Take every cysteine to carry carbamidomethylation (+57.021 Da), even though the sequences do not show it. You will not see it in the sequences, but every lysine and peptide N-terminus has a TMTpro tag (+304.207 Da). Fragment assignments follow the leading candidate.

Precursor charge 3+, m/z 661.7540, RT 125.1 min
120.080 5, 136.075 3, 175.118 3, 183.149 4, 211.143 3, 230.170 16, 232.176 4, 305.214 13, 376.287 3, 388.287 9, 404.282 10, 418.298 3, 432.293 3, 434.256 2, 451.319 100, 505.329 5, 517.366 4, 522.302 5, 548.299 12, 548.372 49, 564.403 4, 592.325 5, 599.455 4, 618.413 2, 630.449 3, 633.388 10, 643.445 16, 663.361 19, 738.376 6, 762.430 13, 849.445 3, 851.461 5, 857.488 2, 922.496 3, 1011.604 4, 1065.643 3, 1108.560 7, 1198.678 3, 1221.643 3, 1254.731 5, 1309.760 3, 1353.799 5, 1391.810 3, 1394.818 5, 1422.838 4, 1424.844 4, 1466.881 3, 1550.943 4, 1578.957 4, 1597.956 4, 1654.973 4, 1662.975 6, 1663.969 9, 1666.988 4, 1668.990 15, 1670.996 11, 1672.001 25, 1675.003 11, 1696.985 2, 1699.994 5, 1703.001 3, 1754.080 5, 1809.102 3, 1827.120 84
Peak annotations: nothing assigned
Candidate sequences: no confident match
Observed mass: 1982.240 Da

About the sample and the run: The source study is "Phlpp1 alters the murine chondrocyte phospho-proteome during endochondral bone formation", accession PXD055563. The sample comes from Mus musculus. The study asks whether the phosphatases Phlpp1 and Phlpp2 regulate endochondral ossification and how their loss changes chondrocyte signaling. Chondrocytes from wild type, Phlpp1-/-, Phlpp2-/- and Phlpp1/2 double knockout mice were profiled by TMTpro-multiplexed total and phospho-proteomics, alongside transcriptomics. Recorded for this sample: material: chondrocytes; extract: total protein (unenriched); fraction: 02. The proteins underwent trypsin digestion. The mass spectrometer was Orbitrap Fusion Lumos.